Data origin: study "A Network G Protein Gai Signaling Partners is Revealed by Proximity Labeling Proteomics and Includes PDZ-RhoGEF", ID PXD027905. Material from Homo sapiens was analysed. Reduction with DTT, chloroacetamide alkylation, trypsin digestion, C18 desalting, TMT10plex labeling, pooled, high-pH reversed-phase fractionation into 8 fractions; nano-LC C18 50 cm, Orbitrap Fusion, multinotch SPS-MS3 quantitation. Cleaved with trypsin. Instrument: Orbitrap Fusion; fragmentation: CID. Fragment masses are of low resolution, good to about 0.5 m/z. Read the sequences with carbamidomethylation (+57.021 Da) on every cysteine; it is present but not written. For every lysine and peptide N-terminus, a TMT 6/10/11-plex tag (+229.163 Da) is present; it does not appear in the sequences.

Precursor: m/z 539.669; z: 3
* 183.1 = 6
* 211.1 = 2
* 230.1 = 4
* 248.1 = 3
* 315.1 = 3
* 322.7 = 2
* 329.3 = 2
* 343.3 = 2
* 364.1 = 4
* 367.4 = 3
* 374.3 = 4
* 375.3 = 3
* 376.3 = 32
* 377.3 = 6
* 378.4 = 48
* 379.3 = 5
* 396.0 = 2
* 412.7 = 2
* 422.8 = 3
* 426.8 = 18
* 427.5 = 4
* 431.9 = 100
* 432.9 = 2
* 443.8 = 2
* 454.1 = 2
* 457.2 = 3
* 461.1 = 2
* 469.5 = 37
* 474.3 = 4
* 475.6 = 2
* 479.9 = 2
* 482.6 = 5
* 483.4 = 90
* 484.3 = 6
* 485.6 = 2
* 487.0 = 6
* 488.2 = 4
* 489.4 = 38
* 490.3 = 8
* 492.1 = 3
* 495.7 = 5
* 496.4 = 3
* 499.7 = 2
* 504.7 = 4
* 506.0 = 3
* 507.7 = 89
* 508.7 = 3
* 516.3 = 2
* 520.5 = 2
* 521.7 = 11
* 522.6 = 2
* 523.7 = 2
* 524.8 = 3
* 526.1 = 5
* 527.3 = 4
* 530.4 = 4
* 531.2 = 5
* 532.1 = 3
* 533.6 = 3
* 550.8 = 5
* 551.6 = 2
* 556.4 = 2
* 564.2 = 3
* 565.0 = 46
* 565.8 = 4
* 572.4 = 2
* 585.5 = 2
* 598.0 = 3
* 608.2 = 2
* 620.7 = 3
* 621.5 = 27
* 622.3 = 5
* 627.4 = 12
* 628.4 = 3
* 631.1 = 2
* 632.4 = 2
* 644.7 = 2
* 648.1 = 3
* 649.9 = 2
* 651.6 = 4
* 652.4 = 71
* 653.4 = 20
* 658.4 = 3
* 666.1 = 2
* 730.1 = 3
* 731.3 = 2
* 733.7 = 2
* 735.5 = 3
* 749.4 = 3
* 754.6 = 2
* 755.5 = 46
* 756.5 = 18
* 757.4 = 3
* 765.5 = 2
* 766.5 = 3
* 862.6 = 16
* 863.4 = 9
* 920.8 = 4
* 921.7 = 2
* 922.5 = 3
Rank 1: HFLQPIYLK, 99%
Modified residues: only the fixed ones
Monoisotopic mass: 1615.9856 Da
Explained intensity: 62%
Backbone bonds with an ion: 6 of 8
Protein: Double-stranded RNA-specific adenosine deaminase (ADAR, P55265)
Taxon: Homo sapiens
Precursor neutral mass: 1615.985 Da
Stretches of unproven order: H1-L3
Annotation:
376.3	y1
489.4	y2
652.4	y3
765.5	y4
862.6	y5
431.9	y5++
627.4	b3
755.5	b4
378.4	b4++
426.8	b5++
483.4	b6++
565.0	b7++
621.5	b8++
377.3	y1 M+1
490.3	y2 M+1
628.4	b3 M+1
653.4	y3 M+1
756.5	b4 M+1
863.4	y5 M+1